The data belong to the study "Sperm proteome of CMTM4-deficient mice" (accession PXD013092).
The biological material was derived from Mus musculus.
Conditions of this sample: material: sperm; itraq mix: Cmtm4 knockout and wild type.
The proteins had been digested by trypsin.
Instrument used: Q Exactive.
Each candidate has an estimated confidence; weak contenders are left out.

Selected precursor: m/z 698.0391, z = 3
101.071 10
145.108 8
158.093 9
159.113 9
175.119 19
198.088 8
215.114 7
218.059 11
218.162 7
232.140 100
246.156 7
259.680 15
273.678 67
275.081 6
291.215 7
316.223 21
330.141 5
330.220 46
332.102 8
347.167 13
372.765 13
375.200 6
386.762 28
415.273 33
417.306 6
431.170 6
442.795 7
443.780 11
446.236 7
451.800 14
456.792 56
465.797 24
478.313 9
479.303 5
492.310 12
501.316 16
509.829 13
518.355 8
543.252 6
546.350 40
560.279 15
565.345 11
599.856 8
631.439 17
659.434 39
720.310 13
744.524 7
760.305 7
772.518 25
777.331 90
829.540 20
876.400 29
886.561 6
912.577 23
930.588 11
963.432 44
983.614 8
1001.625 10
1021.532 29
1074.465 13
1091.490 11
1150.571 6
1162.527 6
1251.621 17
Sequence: (itraq4)-K(itraq4)EILGTAQSVGC(cam)NVDGR
Reliability: 0.99
Also possible: n/a
Cleavages seen: 16 of 16; Protein match: Large ribosomal subunit protein uL11 (Rpl12, P35979); Location: 130-146; Precursor neutral mass: 2091.095 Da; Specificity: one end was not made by the enzyme
Peak labels: 232.140: y2; 777.331: y7; 273.678: b2++; 456.792: b6-H2O++; 330.220: b3++; 963.432: y9; 546.350: b2; 659.434: b3; 415.273: b5++; 876.400: y8; 386.762: b4++; 772.518: b4; 465.797: b6++; 912.577: b6-H2O; 829.540: b5; 175.119: y1; 631.439: a3; 501.316: b7++; 560.279: y5; 720.310: y6; 347.167: y3; 1074.465: y10-NH3; 492.310: b7-H2O++; 565.345: b8++; 1091.490: y10; 218.059: int(GC(cam)); 930.588: b6; 101.071: imm Q; 1001.625: b7; 158.093: y1-NH3; 599.856: b9-H2O++; 332.102: int(GC(cam)N); 145.108: cleaved tag; 983.614: b7-H2O; 518.355: a2; 446.236: y4; 744.524: a4; 215.114: y2-NH3; 760.305: y7-NH3; 417.306: b1; 543.252: y5-NH3; 431.170: int(VGC(cam)N); 275.081: int(C(cam)N); 1162.527: y11; 330.141: y3-NH3